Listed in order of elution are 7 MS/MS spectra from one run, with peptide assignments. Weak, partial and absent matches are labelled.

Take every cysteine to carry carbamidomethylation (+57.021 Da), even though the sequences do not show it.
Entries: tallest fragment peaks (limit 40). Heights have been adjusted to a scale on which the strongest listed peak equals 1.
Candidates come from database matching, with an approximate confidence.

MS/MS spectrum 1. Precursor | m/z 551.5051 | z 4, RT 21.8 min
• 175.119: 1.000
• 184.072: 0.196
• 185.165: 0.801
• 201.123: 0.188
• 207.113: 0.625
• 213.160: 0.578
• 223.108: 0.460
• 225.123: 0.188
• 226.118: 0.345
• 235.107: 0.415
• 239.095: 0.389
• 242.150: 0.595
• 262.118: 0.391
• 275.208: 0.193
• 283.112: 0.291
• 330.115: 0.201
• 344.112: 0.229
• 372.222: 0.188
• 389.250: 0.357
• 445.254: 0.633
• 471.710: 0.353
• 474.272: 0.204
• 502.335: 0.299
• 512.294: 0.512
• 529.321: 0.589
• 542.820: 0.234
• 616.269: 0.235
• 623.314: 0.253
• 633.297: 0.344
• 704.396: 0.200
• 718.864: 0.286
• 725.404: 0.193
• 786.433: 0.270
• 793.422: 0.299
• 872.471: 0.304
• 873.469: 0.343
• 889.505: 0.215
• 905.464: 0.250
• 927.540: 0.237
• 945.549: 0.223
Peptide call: none found

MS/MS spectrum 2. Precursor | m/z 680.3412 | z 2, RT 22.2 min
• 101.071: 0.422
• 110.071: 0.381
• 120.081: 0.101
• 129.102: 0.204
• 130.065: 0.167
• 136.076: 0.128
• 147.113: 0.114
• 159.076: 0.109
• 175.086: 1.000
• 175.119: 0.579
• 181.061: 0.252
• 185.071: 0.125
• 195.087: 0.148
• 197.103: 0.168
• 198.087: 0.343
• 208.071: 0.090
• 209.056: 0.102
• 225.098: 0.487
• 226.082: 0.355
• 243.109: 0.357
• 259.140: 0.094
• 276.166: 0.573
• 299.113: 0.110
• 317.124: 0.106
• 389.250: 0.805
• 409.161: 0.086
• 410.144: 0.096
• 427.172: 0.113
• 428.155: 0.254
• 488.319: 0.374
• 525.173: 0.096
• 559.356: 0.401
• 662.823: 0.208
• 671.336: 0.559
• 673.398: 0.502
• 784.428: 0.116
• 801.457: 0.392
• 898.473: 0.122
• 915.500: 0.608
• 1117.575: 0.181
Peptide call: unknown

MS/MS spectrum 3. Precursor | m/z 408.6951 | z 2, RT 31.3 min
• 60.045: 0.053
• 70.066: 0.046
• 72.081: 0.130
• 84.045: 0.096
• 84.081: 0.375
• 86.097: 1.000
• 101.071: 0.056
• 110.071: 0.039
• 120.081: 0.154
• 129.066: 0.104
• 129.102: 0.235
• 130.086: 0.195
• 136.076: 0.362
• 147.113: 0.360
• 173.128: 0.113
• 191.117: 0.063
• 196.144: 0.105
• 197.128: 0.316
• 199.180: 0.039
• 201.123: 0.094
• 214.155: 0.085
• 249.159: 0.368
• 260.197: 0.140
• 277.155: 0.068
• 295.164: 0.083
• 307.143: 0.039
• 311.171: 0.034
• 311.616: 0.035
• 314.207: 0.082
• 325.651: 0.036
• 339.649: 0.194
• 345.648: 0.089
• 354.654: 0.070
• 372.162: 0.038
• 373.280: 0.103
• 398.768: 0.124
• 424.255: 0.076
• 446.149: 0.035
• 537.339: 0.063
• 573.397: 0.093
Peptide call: unidentified

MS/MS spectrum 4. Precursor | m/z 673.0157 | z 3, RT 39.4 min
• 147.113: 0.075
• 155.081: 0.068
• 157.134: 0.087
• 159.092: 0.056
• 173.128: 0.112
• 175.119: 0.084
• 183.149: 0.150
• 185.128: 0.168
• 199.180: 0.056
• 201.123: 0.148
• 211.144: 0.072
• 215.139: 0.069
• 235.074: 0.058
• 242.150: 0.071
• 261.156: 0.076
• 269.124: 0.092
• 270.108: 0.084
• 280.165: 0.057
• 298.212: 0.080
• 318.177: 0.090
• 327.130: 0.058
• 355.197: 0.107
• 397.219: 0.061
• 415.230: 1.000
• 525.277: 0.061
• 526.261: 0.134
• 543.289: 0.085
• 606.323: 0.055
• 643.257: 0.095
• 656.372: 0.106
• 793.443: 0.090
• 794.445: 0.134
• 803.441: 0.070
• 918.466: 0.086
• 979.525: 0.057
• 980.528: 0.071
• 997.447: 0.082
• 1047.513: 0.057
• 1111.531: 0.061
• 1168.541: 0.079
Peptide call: unidentified

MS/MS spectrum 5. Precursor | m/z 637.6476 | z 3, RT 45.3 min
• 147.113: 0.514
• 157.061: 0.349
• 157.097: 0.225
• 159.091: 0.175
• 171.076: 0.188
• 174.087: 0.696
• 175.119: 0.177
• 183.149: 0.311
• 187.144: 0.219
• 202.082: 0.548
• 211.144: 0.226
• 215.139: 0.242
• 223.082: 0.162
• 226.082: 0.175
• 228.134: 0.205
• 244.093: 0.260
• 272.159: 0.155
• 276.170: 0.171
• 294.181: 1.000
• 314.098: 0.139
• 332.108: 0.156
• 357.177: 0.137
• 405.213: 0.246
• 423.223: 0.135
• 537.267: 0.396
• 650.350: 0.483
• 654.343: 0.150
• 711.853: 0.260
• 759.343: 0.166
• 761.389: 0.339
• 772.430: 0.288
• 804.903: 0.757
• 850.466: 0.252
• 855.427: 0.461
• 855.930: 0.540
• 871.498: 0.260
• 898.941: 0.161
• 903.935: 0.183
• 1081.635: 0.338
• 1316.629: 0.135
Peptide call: no confident match

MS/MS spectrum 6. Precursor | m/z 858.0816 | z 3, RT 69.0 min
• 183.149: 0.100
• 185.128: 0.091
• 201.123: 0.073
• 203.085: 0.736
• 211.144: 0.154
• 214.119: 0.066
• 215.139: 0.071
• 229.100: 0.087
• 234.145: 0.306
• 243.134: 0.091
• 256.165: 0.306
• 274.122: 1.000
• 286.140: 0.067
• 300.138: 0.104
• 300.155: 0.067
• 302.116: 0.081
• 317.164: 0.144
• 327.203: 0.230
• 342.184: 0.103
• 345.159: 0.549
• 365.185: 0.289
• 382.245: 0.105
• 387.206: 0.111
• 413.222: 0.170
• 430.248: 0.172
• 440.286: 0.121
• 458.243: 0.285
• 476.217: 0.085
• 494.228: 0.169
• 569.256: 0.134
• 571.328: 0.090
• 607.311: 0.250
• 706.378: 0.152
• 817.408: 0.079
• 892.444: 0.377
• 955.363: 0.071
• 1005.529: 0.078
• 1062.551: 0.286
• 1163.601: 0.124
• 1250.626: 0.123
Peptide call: not identified

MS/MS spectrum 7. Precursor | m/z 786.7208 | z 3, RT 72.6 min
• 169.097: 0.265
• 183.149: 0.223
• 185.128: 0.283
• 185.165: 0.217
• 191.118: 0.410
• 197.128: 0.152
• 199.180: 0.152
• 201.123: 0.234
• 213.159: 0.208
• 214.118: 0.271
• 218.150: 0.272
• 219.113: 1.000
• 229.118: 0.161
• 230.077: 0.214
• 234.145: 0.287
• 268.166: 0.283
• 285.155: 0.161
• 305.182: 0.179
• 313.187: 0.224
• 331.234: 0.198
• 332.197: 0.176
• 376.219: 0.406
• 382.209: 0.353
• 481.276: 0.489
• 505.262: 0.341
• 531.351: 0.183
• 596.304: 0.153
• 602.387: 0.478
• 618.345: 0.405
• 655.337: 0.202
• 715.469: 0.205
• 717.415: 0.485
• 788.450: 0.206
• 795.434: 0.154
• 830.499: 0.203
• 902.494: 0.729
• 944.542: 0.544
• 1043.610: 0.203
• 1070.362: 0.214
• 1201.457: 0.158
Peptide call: not identified
Seems to contain ions of: FALPAVNVVNTDTINAVLEAASK, charge 3, m/z 786.43; its peaks: b2 219.113, y2 234.145, y3 305.182, b3 332.197, y4 376.219, y5 505.262, y6 618.345, y7 717.415, y8 788.450, y9 902.494

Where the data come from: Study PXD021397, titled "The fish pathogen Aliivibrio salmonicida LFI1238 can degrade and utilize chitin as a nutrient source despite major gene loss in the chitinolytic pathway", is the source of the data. Organism(s): Aliivibrio salmonicida LFI1238. The sample: strain: LFI1238; medium: minimal medium with 1% beta-chitin as sole carbon source; time: mid-exponential phase. The protease here was trypsin. Tandem mass spectra were obtained on Q Exactive by means of HCD fragmentation.